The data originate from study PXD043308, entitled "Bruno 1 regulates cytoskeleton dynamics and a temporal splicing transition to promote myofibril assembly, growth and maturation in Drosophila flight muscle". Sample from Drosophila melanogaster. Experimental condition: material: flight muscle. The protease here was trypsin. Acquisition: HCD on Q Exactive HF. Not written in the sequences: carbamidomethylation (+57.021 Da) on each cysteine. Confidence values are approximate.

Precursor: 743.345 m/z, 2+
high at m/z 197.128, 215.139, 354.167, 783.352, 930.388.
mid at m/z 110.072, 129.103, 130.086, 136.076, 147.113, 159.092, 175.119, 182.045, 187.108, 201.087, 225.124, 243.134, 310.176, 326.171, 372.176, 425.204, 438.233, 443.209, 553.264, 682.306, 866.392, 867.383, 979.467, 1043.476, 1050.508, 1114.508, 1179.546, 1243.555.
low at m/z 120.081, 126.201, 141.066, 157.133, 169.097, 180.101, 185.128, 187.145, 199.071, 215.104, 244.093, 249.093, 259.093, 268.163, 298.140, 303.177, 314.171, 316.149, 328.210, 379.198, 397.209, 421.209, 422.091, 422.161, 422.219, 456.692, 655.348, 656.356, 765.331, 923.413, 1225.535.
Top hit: ELEALM[+15.9949]TEDQYK
P(correct): 99%
Elemental formula: C63H100N14O25S
Monoisotopic mass: 1484.6705 Da
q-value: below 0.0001
Protein match: Glycine cleavage system H protein, mitochondrial (ppl, Q9U616)
Protein positions: 145-156
Neutral mass: 1484.675 Da
Stretches of unproven order: E1-L2
Annotation:
129.103 → y1-H2O
130.086 → y1-NH3
136.076 → immonium Y
147.113 → y1
157.133 → AL-CO internal
185.128 → AL internal
201.087 → EA internal
215.139 → a2
225.124 → b2-H2O
243.134 → b2
244.093 → DQ internal
249.093 → M[+15.9949]T internal
310.176 → y2
314.171 → LEA internal
354.167 → b3-H2O
372.176 → b3
421.209 → y3-NH3
425.204 → b4-H2O
438.233 → y3
443.209 → b4
456.692 → y7-H2O++
553.264 → y4
682.306 → y5
765.331 → y6-H2O
783.352 → y6
866.392 → y7-CH4SO
930.388 → y7
979.467 → y8-CH4SO
1043.476 → y8
1050.508 → y9-CH4SO
1114.508 → y9
1179.546 → y10-CH4SO
1225.535 → y10-H2O
1243.555 → y10